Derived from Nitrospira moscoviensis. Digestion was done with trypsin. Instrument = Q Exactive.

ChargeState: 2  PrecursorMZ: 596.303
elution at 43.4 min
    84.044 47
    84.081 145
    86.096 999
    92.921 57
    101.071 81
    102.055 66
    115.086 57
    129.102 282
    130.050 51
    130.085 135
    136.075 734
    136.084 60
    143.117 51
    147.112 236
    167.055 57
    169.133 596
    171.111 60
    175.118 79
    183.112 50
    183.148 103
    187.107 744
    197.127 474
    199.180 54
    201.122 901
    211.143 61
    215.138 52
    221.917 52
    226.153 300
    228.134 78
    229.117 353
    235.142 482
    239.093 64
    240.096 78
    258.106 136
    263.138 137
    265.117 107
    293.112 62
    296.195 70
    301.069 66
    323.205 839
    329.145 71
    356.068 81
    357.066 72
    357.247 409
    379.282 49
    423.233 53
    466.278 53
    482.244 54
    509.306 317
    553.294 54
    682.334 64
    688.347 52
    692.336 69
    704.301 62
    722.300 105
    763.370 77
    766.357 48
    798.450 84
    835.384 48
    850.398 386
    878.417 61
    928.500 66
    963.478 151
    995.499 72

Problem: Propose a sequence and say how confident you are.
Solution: DIISAMREEK
Estimated probability: 99%

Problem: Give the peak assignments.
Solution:
E-H2O immonium 84.044
K-NH3 immonium 84.081
L/I immonium 86.096
E immonium 102.055
y(1)-H2O 129.102
y(1)-NH3 130.085
y(1) 147.112
a(2) 201.122
b(2) 229.117
y(8) 2+ 482.244
y(5) 692.336
y(6) 763.370
y(7) 850.398
y(8) 963.478

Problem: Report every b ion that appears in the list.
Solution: b2.